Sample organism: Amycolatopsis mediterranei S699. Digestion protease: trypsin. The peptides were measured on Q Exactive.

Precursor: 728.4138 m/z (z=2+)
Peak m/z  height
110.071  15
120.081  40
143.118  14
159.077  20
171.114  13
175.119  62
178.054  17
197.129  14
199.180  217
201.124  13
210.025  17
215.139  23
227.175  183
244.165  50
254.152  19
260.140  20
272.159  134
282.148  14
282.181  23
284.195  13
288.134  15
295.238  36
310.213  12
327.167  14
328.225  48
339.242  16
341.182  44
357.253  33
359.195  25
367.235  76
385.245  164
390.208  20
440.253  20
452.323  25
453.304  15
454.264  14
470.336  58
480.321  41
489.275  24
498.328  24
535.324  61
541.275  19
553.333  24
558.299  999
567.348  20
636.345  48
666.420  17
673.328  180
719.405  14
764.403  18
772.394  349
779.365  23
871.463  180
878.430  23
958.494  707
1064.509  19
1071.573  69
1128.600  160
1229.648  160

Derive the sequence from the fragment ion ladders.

Charge 2+ and m/z 728.4138 put the neutral mass of the precursor at 1454.813 Da.

Here is the y series, read from the C-terminus and starting from water plus a proton (19.018):
y1 175.119: +156.101 = R
y3 390.208: +215.089 = a gap consistent with N + T, or Q + S
y5 558.299: +168.091 = a gap consistent with A + P
y6 673.328: +115.029 = D
y7 772.394: +99.066 = V
y8 871.463: +99.069 = V
y9 958.494: +87.031 = S
y10 1071.573: +113.079 = L/I
y11 1128.600: +57.027 = G
y12 1229.648: +101.048 = T
Final y -> MH+: 226.17 = maybe L/I + L/I

b series read N-terminus first; origin at a proton (1.007):
b2 227.175: +226.168 = maybe L/I + L/I
b3 328.225: +101.050 = T
b4 385.245: +57.020 = G
b5 498.328: +113.083 = L/I

From these steps alone: <226.168>TGLSVVD<168.091><215.089>R. Leu and Ile weigh the same, so both are written L.

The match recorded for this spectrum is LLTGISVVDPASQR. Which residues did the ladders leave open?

226.168 Da is LL, whose residues add up to 226.168.
168.091 Da is PA, whose residues add up to 168.090.
215.089 Da is SQ, whose residues add up to 215.091.
Peptide mass: 1454.809 Da (calculated).

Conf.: firm
Fragment matches:
y1	175.119
y3	390.208
y5	558.299
y6	673.328
y7	772.394
y8	871.463
y9	958.494
y10	1071.573
y11	1128.600
y12	1229.648
b2	227.175
b3	328.225
b4	385.245
b5	498.328
y5-17	541.275
b3-18	310.213
b4-18	367.235
b5-18	480.321
b6-18	567.348
b7-18	666.420
a2	199.180
a5	470.336
precursor-18^2	719.405
int GI-28	143.118
int TG	159.077
int GI	171.114
int LT-18	197.129
int IS	201.124
int LT	215.139
int LTG-18	254.152
int LTG	272.159
int TGIS	359.195